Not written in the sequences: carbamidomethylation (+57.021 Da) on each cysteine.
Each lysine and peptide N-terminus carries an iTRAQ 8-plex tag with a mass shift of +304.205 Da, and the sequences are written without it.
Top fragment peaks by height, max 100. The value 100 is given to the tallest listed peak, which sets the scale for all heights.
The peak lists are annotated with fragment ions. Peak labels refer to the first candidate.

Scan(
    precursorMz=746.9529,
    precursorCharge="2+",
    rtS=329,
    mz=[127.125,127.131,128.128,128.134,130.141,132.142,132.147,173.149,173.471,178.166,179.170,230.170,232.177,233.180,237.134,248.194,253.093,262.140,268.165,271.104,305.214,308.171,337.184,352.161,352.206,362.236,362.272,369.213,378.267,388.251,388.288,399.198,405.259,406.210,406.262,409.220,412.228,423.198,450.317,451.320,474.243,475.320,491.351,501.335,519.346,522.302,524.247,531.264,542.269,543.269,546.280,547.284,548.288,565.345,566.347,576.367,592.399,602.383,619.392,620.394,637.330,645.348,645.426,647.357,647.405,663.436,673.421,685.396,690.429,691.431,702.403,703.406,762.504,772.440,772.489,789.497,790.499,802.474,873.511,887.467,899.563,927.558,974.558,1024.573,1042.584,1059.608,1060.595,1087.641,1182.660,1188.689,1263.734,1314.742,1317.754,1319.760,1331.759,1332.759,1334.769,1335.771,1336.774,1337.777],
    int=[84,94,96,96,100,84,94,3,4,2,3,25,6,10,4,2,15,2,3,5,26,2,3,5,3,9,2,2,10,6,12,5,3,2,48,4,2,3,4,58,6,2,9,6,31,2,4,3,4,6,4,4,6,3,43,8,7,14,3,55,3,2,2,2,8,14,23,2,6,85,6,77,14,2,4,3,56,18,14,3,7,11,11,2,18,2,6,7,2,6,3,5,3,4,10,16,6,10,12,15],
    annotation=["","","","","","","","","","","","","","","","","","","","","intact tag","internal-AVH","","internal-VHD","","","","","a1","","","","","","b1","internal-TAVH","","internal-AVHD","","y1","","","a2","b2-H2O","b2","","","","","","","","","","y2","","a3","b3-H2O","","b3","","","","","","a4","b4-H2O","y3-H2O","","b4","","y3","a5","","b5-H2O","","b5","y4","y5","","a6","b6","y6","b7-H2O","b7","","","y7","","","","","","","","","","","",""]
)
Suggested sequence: TLTAVHDK (confidence 99%)
Molecular formula: C52[13C]14H113N17[15N]2O19
Calculated mass: 1491.8871 Da
Backbone bonds with an ion: 7 of 7
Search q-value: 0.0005
Order not fixed by the main ion series: none

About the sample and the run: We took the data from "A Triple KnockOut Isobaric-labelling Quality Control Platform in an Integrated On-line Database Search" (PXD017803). Organism: Saccharomyces cerevisiae. Proteins were cut into peptides with trypsin. Fragmentation | HCD.